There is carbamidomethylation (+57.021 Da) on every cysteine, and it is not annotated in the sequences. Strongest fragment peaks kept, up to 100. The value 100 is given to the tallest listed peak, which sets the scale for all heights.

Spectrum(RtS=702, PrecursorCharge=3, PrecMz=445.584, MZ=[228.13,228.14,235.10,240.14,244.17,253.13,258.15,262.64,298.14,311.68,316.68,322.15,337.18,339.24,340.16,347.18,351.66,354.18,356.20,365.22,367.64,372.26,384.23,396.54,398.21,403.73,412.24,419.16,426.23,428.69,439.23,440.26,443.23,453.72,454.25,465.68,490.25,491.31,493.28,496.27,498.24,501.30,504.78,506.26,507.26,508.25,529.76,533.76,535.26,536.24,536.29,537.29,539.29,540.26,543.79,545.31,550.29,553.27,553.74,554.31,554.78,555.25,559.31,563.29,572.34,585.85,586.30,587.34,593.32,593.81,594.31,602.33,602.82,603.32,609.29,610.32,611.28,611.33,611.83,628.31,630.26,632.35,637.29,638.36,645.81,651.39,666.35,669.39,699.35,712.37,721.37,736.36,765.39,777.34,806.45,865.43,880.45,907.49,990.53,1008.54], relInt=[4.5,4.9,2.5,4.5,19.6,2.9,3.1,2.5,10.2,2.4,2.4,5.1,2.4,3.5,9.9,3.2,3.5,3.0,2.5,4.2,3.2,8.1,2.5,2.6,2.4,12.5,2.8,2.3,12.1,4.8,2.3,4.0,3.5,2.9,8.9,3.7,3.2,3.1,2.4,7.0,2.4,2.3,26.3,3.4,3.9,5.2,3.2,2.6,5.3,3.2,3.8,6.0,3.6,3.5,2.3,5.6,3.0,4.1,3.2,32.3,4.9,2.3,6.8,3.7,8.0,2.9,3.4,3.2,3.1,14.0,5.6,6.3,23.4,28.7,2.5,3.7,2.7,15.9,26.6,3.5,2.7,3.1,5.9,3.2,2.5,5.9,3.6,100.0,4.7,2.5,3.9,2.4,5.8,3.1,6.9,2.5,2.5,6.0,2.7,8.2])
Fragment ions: 244.17 -> y2 +PK | 372.26 -> y3 +K | 501.30 -> y4 +E | 572.34 -> y5 +A | 669.39 -> y6 +P | 806.45 -> y7 +H | 403.73 -> y7++ | 907.49 -> y8 +T | 454.25 -> y8++ | 1008.54 -> y9 +T | 504.78 -> y9++ | 554.31 -> y10++ +V | 611.33 -> y11++ +N | 228.13 -> b2 +LN | 666.35 -> b6 | 651.39 -> y6-H2O | 990.53 -> y9-H2O | 496.27 -> y9-NH3++ | 545.31 -> y10-H2O++ | 602.33 -> y11-H2O++ | 602.82 -> y11-NH3++ | 537.29 -> b10-H2O++ | 586.30 -> b11-NH3++ | 322.15 -> internal TTH-H2O | 340.16 -> internal TTH | 426.23 -> internal PAEK | 439.23 -> internal VTTH | 603.32 -> y11-NH3++ 13C
Proposed peptide: LNVTTHPAEKPK [99%]
Mods: none; Chemical formula: C59H99N17O18; Monoisotopic mass: 1333.7354 Da; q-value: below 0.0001; Measured neutral mass: 1333.730 Da; Residues the ladder does not order: P11-K12
Probable second peptide in the scan: KPICEAVASHPK [z=3] - 339.24 -> b3 | 539.29 -> y5 | 628.31 -> b5 | 638.36 -> y6 | 699.35 -> b6

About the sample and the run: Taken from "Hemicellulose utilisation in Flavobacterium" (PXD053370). The sample originates from Flavobacterium sp. F52. The sample: strain: DSM2064 (UW101); material: whole cells; medium: minimal A medium with glucose. Protease for the digest: trypsin. The experiment used Orbitrap Fusion as its mass spectrometer.